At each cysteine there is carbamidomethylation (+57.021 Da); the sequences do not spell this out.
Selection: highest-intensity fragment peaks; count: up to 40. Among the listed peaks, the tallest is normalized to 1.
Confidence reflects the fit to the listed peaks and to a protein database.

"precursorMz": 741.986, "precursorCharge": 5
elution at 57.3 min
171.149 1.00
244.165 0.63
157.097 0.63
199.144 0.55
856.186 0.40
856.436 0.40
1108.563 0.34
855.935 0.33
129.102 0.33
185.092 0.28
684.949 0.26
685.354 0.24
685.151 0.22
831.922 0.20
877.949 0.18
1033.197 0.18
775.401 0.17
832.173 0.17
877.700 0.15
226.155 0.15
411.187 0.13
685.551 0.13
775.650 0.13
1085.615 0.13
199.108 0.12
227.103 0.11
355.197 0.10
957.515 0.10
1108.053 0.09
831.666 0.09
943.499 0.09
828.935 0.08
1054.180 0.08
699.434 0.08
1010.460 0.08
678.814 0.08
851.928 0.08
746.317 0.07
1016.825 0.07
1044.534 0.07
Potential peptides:
#1 VVSPPEPEKEEAAKEEATKEEEAIKEEVVKEPK (prob. 0.90)
Molecular formula: C161H265N39O60
Monoisotopic mass: 3704.8884 Da
Intensity explained: 55%
Protein match: Cell cycle and apoptosis regulator protein 2 (CCAR2, Q8N163)
Order not fixed by the main ion series: P5-E6, P7-K14, E15-A17, T18-K19, E20-I24, V28-E31, P32-K33
Ions assigned: 244.165: y2, 699.434: y6, 957.515: y8, 1085.615: y9, 828.935: y14^2+, 943.499: y16^2+, 1108.053: y19^2+, 1033.197: y27^3+, 1108.563: y29^3+, 684.949: y30^5+, 199.144: b2, 129.102: y1-H2O, 226.155: y2-H2O, 355.197: y3-H2O, 171.149: a2, 411.187: int. SPPE, 685.151: y30^5+ 13C, 685.354: y30^5+ 13C2, 685.551: y30^5+ 13C3

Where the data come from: The sample under study is from Homo sapiens. Recorded for this sample: clinical group: histologically normal; time: adult; material: B cells; extract: basic reversed-phase peptide fractionation; method: basic reversed-phase fractionation, LTQ Orbitrap Elite; fraction: 16. Peptides were produced with trypsin as the protease. Precursor fragmentation: HCD.